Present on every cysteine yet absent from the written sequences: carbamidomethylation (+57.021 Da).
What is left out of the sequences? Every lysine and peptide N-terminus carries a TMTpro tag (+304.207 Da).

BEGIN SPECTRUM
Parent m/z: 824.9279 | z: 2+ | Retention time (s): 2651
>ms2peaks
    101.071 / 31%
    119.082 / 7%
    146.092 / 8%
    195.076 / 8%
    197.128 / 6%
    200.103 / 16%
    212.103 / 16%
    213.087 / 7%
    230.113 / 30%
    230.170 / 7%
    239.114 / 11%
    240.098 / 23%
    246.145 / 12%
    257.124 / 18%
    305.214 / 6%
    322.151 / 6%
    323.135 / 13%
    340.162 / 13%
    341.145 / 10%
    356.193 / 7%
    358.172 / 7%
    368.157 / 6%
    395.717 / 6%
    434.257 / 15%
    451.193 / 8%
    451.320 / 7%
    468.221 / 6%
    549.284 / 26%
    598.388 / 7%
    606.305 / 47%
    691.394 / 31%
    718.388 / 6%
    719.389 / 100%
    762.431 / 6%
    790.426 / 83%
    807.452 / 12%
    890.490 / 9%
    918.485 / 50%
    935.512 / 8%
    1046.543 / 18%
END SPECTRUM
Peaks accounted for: 101.071 is imm(Q), 200.103 is internal AQ, 212.103 is internal QT-H2O, 230.113 is internal QT, 246.145 is y2, 257.124 is internal QQ, 305.214 is tag ion, 340.162 is internal QQT-H2O, 356.193 is y3-H2O, 358.172 is internal QQT, 434.257 is b1, 549.284 is b2, 606.305 is b3, 691.394 is a4, 719.389 is b4, 762.431 is a5, 790.426 is b5, 890.490 is a6, 918.485 is b6, 1046.543 is b7
First choice: EDGLAQQQTQLN (almost certain)
Mods: only the fixed ones
Molecular formula: C62[13C]7H114N18[15N]2O26
Theoretical neutral mass: 1647.8389 Da
Precursor error: +1.4 ppm
Matched intensity: 76%
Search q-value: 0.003
Measured neutral mass: 1647.841 Da
Cleavage: one end was not made by the enzyme
Residues whose order the peaks leave open: Q8-Q10, L11-N12

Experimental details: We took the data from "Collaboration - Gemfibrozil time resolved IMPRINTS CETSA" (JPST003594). Organism: Homo sapiens. Recorded for this sample: strain: PC3; fraction: 18. Digested with trypsin. How were the spectra acquired? On Q Exactive, using HCD.